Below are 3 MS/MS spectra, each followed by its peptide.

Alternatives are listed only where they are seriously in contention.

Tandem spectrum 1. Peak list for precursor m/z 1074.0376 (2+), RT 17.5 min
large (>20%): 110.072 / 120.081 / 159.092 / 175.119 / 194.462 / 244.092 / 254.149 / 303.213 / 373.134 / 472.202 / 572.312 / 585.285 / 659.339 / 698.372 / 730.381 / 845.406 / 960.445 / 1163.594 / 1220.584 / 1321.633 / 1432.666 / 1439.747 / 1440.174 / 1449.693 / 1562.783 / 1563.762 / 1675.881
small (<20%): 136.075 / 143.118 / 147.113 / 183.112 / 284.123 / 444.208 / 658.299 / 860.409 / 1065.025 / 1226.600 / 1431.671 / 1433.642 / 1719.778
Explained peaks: y1 (175.119), y2 (303.213), y5 (572.312), y6 (659.339), y7 (730.381), y8 (845.406), y9 (960.445), y11 (1220.584), y12 (1321.633), y13 (1449.693), y14 (1562.783), b2 (244.092), b3 (373.134), b4 (472.202), b5 (585.285), b6 (698.372), y13-H2O (1431.671), y13-NH3 (1432.666), a4 (444.208), precursor-H2O(2+) (1065.025), imm F (120.081)
Peptide matches:
* DQEVLLQTFLDDASPGDKR (90%)
Modifications: none | Organism: Homo sapiens

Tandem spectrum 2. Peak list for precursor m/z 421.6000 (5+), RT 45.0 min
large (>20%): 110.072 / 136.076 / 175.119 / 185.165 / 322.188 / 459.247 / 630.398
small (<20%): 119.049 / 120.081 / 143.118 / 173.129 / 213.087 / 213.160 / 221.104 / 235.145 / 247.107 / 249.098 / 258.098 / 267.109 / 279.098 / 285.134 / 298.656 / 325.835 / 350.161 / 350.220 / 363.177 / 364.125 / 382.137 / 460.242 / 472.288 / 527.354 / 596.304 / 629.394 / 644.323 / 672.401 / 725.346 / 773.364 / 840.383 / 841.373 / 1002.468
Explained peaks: y1 (175.119), y2 (322.188), y3 (459.247), y4 (596.304), y4(2+) (298.656), y5 (725.346), y5(2+) (363.177), y6 (840.383), b2 (213.160), b3 (350.220), b5 (644.323), b6 (773.364), b8 (1002.468), a2 (185.165), int EH-H2O (249.098), int EH (267.109), int HF (285.134), int DEH-H2O (364.125), int DEH (382.137), imm H (110.072), imm F (120.081), imm Y (136.076)
Peptide matches:
* VIHFM[Oxidation]ETQYVDEHHFR (99%)
Modifications: oxidation on M5 | Organism: Homo sapiens

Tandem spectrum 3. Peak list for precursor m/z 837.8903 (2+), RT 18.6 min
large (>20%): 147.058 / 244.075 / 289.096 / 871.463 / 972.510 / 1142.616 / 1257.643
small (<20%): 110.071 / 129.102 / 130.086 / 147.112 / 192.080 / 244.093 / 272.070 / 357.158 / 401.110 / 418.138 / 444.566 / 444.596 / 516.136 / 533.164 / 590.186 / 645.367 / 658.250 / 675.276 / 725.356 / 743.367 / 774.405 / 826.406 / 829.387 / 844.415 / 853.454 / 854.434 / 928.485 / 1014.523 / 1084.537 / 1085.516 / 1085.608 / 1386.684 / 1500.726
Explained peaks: y1 (147.112), y5 (645.367), y6 (774.405), y7 (871.463), y8 (972.510), y10 (1142.616), y11 (1257.643), y12 (1386.684), y13 (1500.726), b2 (289.096), b3 (418.138), b4 (533.164), b5 (590.186), y1-H2O (129.102), y1-NH3 (130.086), y7-H2O (853.454), y7-NH3 (854.434), b2-NH3 (272.070), b3-NH3 (401.110), b4-NH3 (516.136), a1 (147.058), int NE (244.093), int PEQRVD (725.356)
Peptide matches:
* [Carbamyl]-MNEDGLTPEQRVDK (99%)
Modifications: carbamylation on the N-terminus | Organism: Homo sapiens

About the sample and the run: The biological source of the sample is Homo sapiens. Protease used: trypsin. How were the ions fragmented? By HCD.